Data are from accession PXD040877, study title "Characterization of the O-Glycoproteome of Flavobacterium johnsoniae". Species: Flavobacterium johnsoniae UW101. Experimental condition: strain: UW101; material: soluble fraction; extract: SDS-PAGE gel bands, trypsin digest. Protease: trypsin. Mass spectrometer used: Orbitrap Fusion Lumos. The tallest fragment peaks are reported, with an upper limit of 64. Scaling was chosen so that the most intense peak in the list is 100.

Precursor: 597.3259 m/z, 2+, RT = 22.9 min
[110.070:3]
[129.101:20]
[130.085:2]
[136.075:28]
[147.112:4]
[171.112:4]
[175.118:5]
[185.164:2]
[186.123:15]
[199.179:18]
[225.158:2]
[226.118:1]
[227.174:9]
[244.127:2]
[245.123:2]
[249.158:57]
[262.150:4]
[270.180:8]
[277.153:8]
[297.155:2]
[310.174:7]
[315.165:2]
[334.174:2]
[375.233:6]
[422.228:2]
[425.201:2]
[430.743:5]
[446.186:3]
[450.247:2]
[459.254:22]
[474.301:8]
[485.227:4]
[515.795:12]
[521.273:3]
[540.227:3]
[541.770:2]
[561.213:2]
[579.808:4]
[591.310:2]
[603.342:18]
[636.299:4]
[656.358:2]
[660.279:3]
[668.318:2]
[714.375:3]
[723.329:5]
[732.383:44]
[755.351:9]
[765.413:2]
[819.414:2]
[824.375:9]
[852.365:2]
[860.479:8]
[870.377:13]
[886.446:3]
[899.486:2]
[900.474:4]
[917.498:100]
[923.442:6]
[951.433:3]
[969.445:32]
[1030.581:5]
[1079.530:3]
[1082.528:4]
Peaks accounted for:
ion	m/z
y1 +R	175.118
y2 +S	262.150
y3 +I	375.233
y4 +V	474.301
y5 +E	603.342
y6 +E	732.383
y7 +K	860.479
y7^2	430.743
y8 +G	917.498
y8^2	459.254
y9 +I	1030.581
y9^2	515.795
b2 +YI	277.153
b3 +G	334.174
b5 +KE	591.310
b7 +EV	819.414
y2-NH3	245.123
y6-H2O	714.375
y7-NH3^2	422.228
y8-H2O	899.486
y8-NH3	900.474
y8-H2O^2	450.247
a2	249.158
int IG	171.112
int GK	186.123
int GKE-H2O	297.155
int GKE	315.165
imm Y	136.075
Top candidate: YIGKEEVISR
Assignment confidence: confident
Modified residues: none; Elemental formula: C53H88N14O17; Precursor error: -6.6 ppm; Source protein: DUF1579 domain-containing protein (Fjoh_4486, A5FBD7); Protein positions: 106-115; Measured neutral mass: 1192.637 Da
Likely co-fragmented peptide: IIVDSKDDYK (2+), giving y1 147.112, b2 227.174, y2 310.174, y3 425.201, y4 540.227, y5 668.318, y6 755.351, y7 870.377, b8 886.446, y8 969.445, y9 1082.528